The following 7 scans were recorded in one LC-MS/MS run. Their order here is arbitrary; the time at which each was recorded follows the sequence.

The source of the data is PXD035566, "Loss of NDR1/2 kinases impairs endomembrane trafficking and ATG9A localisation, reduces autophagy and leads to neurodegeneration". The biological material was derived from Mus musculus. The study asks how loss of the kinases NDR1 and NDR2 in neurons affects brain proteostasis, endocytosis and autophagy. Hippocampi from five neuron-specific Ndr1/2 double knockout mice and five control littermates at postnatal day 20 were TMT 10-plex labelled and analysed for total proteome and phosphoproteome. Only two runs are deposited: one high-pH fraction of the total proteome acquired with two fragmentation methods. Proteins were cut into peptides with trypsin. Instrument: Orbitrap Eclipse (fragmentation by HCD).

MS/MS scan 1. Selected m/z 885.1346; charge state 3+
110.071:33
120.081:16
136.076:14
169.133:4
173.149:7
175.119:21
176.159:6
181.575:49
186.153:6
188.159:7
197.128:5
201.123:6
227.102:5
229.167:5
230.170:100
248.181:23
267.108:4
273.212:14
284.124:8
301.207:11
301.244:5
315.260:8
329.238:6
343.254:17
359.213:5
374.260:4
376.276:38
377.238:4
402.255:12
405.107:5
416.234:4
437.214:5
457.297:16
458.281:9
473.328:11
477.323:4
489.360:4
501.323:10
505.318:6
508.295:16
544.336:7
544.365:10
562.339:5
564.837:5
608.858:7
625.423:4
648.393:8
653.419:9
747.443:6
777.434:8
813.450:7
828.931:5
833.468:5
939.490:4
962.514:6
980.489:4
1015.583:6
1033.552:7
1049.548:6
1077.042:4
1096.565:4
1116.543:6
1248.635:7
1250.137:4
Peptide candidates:
- [+229.1629]-ATVFENASIC[+57.0215]DEIARLEEK[+229.1629], probability 0.99
Peak identities:
| m/z | ion |
|---|---|
| 120.081 | imm. F |
| 230.170 | intact tag |
| 273.212 | a(1) |
| 301.207 | b(1) |
| 374.260 | a(2) |
| 376.276 | y(1) |
| 402.255 | b(2) |
| 405.107 | int(C[+57.0215]DE) |
| 473.328 | a(3) |
| 501.323 | b(3) |
| 505.318 | y(2) |
| 544.336 | y(7)²⁺ |
| 608.858 | y(8)²⁺ |
| 648.393 | b(4) |
| 747.443 | y(4) |
| 777.434 | b(5) |
| 962.514 | b(7) |
| 1049.548 | b(8) |
| 1077.042 | y(16)²⁺ |
RT (min): 133.6

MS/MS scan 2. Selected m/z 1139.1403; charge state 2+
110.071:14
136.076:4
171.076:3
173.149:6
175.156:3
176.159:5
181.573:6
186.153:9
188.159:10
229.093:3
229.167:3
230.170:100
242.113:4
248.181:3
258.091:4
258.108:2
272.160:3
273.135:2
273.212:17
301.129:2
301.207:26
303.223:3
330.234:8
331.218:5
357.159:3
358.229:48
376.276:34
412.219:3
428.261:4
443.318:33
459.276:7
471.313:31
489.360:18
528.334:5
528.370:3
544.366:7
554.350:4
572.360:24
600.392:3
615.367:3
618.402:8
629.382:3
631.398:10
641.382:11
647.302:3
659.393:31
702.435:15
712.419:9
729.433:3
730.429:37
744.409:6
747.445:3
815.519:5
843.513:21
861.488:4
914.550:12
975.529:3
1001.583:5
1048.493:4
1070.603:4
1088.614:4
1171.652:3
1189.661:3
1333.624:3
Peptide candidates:
- [+229.1629]-AGITSALASSTLNNEELK[+229.1629], probability 0.99
Peak identities:
| m/z | ion |
|---|---|
| 229.093 | int(NN) |
| 230.170 | intact tag |
| 272.160 | int(GIT) |
| 273.212 | a(1) |
| 301.207 | b(1) |
| 330.234 | a(2) |
| 358.229 | b(2) |
| 376.276 | y(1) |
| 443.318 | a(3) |
| 471.313 | b(3) |
| 489.360 | y(2) |
| 544.366 | a(4) |
| 554.350 | b(4)-H2O |
| 572.360 | b(4) |
| 600.392 | y(3)-H2O |
| 618.402 | y(3) |
| 631.398 | a(5) |
| 641.382 | b(5)-H2O |
| 659.393 | b(5) |
| 702.435 | a(6) |
| 712.419 | b(6)-H2O |
| 729.433 | y(4)-H2O |
| 730.429 | b(6) |
| 747.445 | y(4) |
| 815.519 | a(7) |
| 843.513 | b(7) |
| 861.488 | y(5) |
| 914.550 | b(8) |
| 975.529 | y(6) |
| 1001.583 | b(9) |
| 1070.603 | b(10)-H2O |
| 1088.614 | b(10) |
| 1171.652 | b(11)-H2O |
| 1189.661 | b(11) |
RT (min): 108.2

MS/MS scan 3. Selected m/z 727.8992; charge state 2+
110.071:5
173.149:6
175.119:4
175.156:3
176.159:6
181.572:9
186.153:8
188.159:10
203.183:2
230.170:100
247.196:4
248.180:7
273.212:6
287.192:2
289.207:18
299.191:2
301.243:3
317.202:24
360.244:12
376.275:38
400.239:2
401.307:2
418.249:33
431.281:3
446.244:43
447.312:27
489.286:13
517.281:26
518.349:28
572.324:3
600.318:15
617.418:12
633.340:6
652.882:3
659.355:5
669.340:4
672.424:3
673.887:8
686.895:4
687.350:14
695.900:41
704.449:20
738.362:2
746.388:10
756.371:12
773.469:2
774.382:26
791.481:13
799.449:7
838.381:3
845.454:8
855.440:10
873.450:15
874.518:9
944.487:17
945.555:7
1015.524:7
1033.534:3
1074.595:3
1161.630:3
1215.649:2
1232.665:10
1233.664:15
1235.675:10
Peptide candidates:
- [+229.1629]-SEAM[+15.9949]SSVAAK[+229.1629], probability 0.99
Peak identities:
| m/z | ion |
|---|---|
| 230.170 | intact tag |
| 289.207 | a(1) |
| 317.202 | b(1) |
| 376.275 | y(1) |
| 418.249 | a(2) |
| 446.244 | b(2) |
| 447.312 | y(2) |
| 489.286 | a(3) |
| 517.281 | b(3) |
| 518.349 | y(3) |
| 600.318 | b(4)-CH4SO |
| 617.418 | y(4) |
| 687.350 | b(5)-CH4SO |
| 695.900 | p-CH4SO²⁺ |
| 704.449 | y(5) |
| 773.469 | y(6)-H2O |
| 774.382 | b(6)-CH4SO |
| 791.481 | y(6) |
| 838.381 | b(6) |
| 873.450 | b(7)-CH4SO |
| 874.518 | y(7)-CH4SO |
| 944.487 | b(8)-CH4SO |
| 945.555 | y(8)-CH4SO |
| 1015.524 | b(9)-CH4SO |
| 1074.595 | y(9)-CH4SO |
RT (min): 33.4

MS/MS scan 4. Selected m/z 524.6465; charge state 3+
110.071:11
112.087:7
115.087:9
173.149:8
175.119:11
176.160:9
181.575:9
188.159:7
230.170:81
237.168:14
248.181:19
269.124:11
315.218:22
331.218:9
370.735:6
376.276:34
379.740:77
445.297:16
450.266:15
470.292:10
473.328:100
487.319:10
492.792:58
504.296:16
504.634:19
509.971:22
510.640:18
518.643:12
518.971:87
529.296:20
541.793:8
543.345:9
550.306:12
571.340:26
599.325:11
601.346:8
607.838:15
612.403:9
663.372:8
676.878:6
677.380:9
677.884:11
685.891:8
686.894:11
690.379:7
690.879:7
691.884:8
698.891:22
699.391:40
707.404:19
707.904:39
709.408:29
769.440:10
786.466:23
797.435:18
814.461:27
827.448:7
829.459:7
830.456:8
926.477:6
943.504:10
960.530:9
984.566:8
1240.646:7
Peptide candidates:
- [+229.1629]-TRTPEERPK[+229.1629], probability 0.99
Peak identities:
| m/z | ion |
|---|---|
| 112.087 | imm. R-NH3 |
| 230.170 | intact tag |
| 237.168 | y(2)²⁺ |
| 315.218 | y(3)²⁺ |
| 331.218 | b(1) |
| 370.735 | y(4)-H2O²⁺ |
| 376.276 | y(1) |
| 379.740 | y(4)²⁺ |
| 470.292 | b(2)-NH3 |
| 473.328 | y(2) |
| 487.319 | b(2) |
| 492.792 | y(6)²⁺ |
| 518.643 | p-H2O³⁺ |
| 518.971 | p-NH3³⁺ |
| 541.793 | b(7)-NH3²⁺ |
| 550.306 | b(7)²⁺ |
| 571.340 | b(3)-NH3 |
| 612.403 | y(3)-NH3 |
| 786.466 | p²⁺ |
| 797.435 | b(5)-NH3 |
| 814.461 | b(5) |
| 926.477 | b(6)-NH3 |
| 943.504 | b(6) |
| 984.566 | y(6) |
RT (min): 22.9

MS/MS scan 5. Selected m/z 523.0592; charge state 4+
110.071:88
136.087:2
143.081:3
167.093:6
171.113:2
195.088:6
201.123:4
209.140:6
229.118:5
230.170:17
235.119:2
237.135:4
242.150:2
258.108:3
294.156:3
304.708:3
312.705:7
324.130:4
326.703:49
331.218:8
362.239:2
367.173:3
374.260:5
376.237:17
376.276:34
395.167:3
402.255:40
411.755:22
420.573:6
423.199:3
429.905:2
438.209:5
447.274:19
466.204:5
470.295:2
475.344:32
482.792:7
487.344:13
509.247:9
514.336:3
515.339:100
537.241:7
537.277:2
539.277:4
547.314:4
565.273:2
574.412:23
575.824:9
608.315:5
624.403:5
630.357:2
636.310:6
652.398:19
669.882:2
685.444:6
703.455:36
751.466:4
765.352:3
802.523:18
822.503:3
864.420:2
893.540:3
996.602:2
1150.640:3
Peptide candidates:
- [+229.1629]-TALHVAAAEGHVEVVK[+229.1629], probability 0.99
Peak identities:
| m/z | ion |
|---|---|
| 110.071 | imm. H |
| 143.081 | int(AA) |
| 167.093 | int(GH-CO) |
| 171.113 | int(VA) |
| 195.088 | int(GH) |
| 201.123 | int(VE-CO) |
| 209.140 | int(HV-CO) |
| 229.118 | int(VE) |
| 230.170 | intact tag |
| 237.135 | int(HV) |
| 242.150 | int(VAA) |
| 258.108 | int(AEG) |
| 294.156 | int(GHV) |
| 324.130 | int(EGH) |
| 326.703 | b(4)²⁺ |
| 331.218 | b(1) |
| 374.260 | a(2) |
| 376.237 | b(5)²⁺ |
| 376.276 | y(1) |
| 395.167 | int(AEGH) |
| 402.255 | b(2) |
| 411.755 | b(6)²⁺ |
| 423.199 | int(EGHV) |
| 429.905 | b(11)³⁺ |
| 447.274 | b(7)²⁺ |
| 470.295 | y(6)²⁺ |
| 475.344 | y(2) |
| 482.792 | b(8)²⁺ |
| 487.344 | a(3) |
| 515.339 | b(3) |
| 547.314 | b(9)²⁺ |
| 574.412 | y(3) |
| 575.824 | b(10)²⁺ |
| 624.403 | a(4) |
| 652.398 | b(4) |
| 669.882 | y(11)²⁺ |
| 685.444 | y(4)-H2O |
| 703.455 | y(4) |
| 751.466 | b(5) |
| 802.523 | y(5) |
| 822.503 | b(6) |
| 893.540 | b(7) |
| 996.602 | y(7) |
| 1150.640 | b(10) |
RT (min): 60.3

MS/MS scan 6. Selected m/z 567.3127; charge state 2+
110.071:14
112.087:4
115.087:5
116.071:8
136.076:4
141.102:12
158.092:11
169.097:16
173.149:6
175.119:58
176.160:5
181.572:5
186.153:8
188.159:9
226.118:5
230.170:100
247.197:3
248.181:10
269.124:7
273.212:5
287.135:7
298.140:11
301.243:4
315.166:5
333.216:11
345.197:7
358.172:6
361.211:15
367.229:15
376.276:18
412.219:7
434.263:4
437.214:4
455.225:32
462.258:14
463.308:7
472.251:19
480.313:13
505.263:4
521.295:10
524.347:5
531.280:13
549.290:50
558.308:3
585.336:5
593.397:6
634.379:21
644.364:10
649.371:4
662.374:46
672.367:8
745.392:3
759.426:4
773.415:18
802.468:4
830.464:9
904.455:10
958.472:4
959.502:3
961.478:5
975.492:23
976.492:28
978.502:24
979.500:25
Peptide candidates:
- [+229.1629]-MTSLPAER, probability 0.99
Peak identities:
| m/z | ion |
|---|---|
| 112.087 | imm. R-NH3 |
| 141.102 | int(PA-CO) |
| 158.092 | y(1)-NH3 |
| 169.097 | int(PA) |
| 175.119 | y(1) |
| 230.170 | intact tag |
| 287.135 | y(2)-NH3 |
| 298.140 | int(PAE) |
| 333.216 | a(1) |
| 358.172 | y(3)-NH3 |
| 361.211 | b(1) |
| 434.263 | a(2) |
| 455.225 | y(4)-NH3 |
| 462.258 | b(2) |
| 472.251 | y(4) |
| 521.295 | a(3) |
| 531.280 | b(3)-H2O |
| 549.290 | b(3) |
| 558.308 | p-H2O²⁺ |
| 585.336 | y(5) |
| 634.379 | a(4) |
| 644.364 | b(4)-H2O |
| 662.374 | b(4) |
| 672.367 | y(6) |
| 759.426 | b(5) |
| 773.415 | y(7) |
| 802.468 | a(6) |
| 830.464 | b(6) |
| 959.502 | b(7) |
RT (min): 49.7

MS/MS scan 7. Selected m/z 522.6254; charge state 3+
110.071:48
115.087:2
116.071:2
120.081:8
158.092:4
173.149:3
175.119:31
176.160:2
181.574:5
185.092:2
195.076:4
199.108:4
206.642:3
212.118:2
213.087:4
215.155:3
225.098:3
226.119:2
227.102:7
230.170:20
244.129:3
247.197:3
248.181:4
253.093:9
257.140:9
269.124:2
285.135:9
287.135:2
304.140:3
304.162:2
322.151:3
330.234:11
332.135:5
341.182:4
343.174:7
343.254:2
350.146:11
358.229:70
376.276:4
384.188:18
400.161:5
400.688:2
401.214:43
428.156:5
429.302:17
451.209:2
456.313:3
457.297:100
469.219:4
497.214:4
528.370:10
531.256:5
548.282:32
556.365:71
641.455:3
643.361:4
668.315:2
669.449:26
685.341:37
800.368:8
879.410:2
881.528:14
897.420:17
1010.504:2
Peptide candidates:
- [+229.1629]-QVVLPDHFPER, probability 0.99
Peak identities:
| m/z | ion |
|---|---|
| 110.071 | imm. H |
| 120.081 | imm. F |
| 158.092 | y(1)-NH3 |
| 175.119 | y(1) |
| 185.092 | int(PD-CO) |
| 199.108 | int(PE-CO) |
| 213.087 | int(PD) |
| 225.098 | int(DH-CO) |
| 227.102 | int(PE) |
| 230.170 | intact tag |
| 253.093 | int(DH) |
| 257.140 | int(HF-CO) |
| 285.135 | int(HF) |
| 287.135 | y(2)-NH3 |
| 304.162 | y(2) |
| 330.234 | a(1) |
| 343.174 | y(5)²⁺ |
| 350.146 | int(PDH) |
| 358.229 | b(1) |
| 384.188 | y(3)-NH3 |
| 400.161 | int(DHF) |
| 400.688 | y(6)²⁺ |
| 401.214 | y(3) |
| 429.302 | a(2) |
| 457.297 | b(2) |
| 497.214 | int(PDHF) |
| 528.370 | a(3) |
| 531.256 | y(4)-NH3 |
| 548.282 | y(4) |
| 556.365 | b(3) |
| 641.455 | a(4) |
| 668.315 | y(5)-NH3 |
| 669.449 | b(4) |
| 685.341 | y(5) |
| 800.368 | y(6) |
| 879.410 | y(7)-H2O |
| 881.528 | b(6) |
| 897.420 | y(7) |
| 1010.504 | y(8) |
RT (min): 73.5